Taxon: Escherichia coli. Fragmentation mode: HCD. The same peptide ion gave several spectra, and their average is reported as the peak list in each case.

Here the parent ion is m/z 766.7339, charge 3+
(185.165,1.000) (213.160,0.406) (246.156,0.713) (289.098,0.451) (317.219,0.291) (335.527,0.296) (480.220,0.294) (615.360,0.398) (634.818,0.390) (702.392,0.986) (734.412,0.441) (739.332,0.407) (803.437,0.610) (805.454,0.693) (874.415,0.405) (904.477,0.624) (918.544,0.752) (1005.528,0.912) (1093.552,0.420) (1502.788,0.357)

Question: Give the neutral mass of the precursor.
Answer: Result 2297.180 Da; calc: (m/z − 1.00728) × 3.

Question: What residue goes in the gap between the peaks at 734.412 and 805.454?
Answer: The residue mass of alanine (A) is 71.037, which matches the gap of 71.042.

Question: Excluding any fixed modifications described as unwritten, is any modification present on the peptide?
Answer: Yes. Mods: carbamidomethylation on C10.

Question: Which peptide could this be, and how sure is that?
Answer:
  LVDVAHVAIC(+57.02)QSTTTSQQIRA, 0.99

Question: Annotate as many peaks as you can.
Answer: 185.165 = a2, 213.160 = b2, 246.156 = y2, 289.098 = internal C(+57.02)Q, 615.360 = y5, 702.392 = y6, 734.412 = b7, 803.437 = y7, 805.454 = b8, 904.477 = y8, 918.544 = b9, 1005.528 = y9

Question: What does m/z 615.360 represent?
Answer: The ion y5 accounts for m/z 615.360: the last 5 residues (QQIRA), charge 1+.

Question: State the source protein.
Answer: Acetolactate synthase isozyme 2 small subunit (ilvM, P0ADG1), residues 67 to 87.

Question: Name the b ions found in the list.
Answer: b2, b7, b8 and b9.

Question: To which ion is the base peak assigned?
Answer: Peak m/z 185.165 -> a2: the first 2 residues (LV), charge 1+, minus CO.